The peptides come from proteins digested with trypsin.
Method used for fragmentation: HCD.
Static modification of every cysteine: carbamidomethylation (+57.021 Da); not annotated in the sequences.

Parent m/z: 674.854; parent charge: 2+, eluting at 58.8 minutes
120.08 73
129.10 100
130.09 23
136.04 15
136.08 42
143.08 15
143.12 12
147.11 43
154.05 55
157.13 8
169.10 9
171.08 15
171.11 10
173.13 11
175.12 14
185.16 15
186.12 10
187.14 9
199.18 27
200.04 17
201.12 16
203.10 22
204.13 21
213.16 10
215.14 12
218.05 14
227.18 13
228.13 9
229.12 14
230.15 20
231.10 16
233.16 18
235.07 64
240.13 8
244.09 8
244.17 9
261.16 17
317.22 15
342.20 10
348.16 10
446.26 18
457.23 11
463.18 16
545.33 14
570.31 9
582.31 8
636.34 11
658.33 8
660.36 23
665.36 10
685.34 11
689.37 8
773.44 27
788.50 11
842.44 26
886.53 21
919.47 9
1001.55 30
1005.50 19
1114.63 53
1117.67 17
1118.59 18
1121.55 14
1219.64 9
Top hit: SM[Oxidation]LDLIDVELGK
Estimated probability: 99%
Molecular formula: C58H101N13O21S | Monoisotopic mass: 1347.6956 Da | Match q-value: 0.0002 | Observed mass: 1347.693 Da | Residues the ladder does not order: S1-M2
Fragment annotation: y1-H2O 129.10, y1-NH3 130.09, y1 147.11, b2-CH4SO 171.08, y2-H2O 186.12, y2 204.13, b2 235.07, y3 317.22, int LDL 342.20, b3 348.16, y4 446.26, int DLID 457.23, b4 463.18, y5 545.33, y6 660.36, y7 773.44, y8 886.53, y9 1001.55, y10 1114.63